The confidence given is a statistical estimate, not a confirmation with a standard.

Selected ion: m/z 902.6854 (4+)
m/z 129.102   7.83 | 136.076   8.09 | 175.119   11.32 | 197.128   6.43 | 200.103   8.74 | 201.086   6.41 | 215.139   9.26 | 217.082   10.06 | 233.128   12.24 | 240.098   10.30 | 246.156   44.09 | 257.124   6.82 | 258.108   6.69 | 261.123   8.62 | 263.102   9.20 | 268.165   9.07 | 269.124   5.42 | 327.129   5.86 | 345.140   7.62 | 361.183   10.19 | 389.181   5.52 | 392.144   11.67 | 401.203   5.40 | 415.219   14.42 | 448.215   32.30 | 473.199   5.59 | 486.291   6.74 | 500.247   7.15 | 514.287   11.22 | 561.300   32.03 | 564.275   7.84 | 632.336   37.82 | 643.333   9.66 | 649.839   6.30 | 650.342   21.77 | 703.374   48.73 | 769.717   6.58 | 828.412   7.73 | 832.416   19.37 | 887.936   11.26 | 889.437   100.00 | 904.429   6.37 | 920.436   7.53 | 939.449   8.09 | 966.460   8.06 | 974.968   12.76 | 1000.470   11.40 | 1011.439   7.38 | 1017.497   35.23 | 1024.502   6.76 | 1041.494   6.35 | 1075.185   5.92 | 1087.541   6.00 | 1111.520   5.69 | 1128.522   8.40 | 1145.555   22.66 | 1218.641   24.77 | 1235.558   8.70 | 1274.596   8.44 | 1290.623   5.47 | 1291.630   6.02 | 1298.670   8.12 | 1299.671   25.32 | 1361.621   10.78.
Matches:
* LTAEVENAKC[Trioxidation]QNSKLEAAVAQSEQQGEAALSDAR [fairly confident]
Modified residues: trioxidation on C10
Formula: C145H243N45O60S
Calculated monoisotopic mass: 3606.7068 Da
Intensity explained: 74%
Cleavages seen: 22 of 33
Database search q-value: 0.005
Observed mass: 3606.712 Da
Stretches of unproven order: L1-T2, A3-E4, N7-A8, K9-Q11, N12-A17, A20-Q21
Marked peaks: y_1 at 175.119; b_2-H2O at 197.128; int(AQ) at 200.103; int(AE) at 201.086; b_2 at 215.139; int(SE) at 217.082; int(EQ-H2O) at 240.098; y_2 at 246.156; int(QQ) at 257.124; int(EQ) at 258.108; b_3-H2O at 268.165; int(QSE-H2O) at 327.129; int(QSE) at 345.140; y_3 at 361.183; int(TAEV) at 401.203; b_4 at 415.219; y_4 at 448.215; int(QSEQ) at 473.199; a_5 at 486.291; y_10-H2O(2+) at 500.247; b_5 at 514.287; y_5 at 561.300; y_11-H2O(2+) at 564.275; y_6 at 632.336; b_6 at 643.333; y_7 at 703.374; b_8 at 828.412; y_8 at 832.416; y_9 at 889.437; b_17(2+) at 939.449; b_18-NH3(2+) at 966.460; b_18(2+) at 974.968; y_10-NH3 at 1000.470; y_10 at 1017.497; b_19(2+) at 1024.502; y_11-NH3 at 1128.522; y_11 at 1145.555; b_11 at 1235.558; y_12 at 1274.596; y_13 at 1361.621

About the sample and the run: organism=Homo sapiens. Proteolysis was carried out with trypsin. Data acquired on Orbitrap Fusion Lumos.